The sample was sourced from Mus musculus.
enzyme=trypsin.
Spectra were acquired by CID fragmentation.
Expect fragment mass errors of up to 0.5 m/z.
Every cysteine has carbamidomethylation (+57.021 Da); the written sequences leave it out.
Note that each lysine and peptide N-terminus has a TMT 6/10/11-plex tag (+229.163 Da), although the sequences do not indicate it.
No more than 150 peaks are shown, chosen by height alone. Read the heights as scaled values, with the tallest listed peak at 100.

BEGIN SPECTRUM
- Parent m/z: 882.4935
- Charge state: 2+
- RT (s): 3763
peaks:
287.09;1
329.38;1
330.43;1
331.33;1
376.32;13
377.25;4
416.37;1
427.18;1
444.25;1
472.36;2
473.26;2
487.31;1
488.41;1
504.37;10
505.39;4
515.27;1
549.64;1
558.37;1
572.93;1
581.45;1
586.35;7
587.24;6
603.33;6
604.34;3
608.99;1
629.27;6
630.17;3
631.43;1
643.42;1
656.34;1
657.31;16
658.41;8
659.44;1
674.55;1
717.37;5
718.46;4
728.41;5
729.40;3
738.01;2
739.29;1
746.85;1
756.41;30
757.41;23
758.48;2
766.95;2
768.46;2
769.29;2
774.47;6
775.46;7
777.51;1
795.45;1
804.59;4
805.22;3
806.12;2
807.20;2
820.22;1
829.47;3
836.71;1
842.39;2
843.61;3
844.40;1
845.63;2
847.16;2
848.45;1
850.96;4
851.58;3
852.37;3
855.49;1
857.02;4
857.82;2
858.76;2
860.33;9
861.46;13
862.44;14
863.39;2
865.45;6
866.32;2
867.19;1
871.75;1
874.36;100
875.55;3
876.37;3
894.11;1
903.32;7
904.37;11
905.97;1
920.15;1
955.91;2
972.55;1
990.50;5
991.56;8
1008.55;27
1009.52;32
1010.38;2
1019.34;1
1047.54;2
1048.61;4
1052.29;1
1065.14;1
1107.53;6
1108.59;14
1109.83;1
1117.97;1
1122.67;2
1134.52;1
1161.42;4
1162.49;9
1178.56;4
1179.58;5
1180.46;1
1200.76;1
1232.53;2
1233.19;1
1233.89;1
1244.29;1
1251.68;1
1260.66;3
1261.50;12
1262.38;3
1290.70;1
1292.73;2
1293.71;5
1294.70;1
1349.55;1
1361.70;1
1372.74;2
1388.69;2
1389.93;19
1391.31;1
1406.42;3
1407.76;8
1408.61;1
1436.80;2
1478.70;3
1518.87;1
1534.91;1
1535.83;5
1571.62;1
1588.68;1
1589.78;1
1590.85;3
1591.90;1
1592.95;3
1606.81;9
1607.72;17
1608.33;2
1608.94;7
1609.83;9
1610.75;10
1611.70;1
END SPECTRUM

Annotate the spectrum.
- 376.32: y(1) +K
- 504.37: y(2) +Q
- 603.33: y(3) +V
- 717.37: y(4) +N
- 774.47: y(5) +G
- 861.46: y(6) +S
- 1008.55: y(7) +F
- 472.36: b(3) +GAN
- 657.31: b(5) +NA
- 990.50: b(8) +VFS
- 1260.66: b(11) +GNV
- 1388.69: b(12) +Q
- 991.56: y(7)-NH3
- 629.27: a(5)
- 728.41: a(6)
- 756.41: b(6) or y(5)-H2O
- 874.36: prec-NH3(2+)
- 377.25: y(1)+i
- 505.39: y(2)+i
- 604.34: y(3)+i
- 658.41: b(5)+i

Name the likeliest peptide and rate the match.
GANNAVFSGNVQK
Estimated probability: 99%

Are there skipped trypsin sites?
No, none.

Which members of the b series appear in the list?
b3, b5, b8, b11 and b12.

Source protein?
BTB domain containing 8 (Btbd8, Q3TEG0), residues 431 to 443.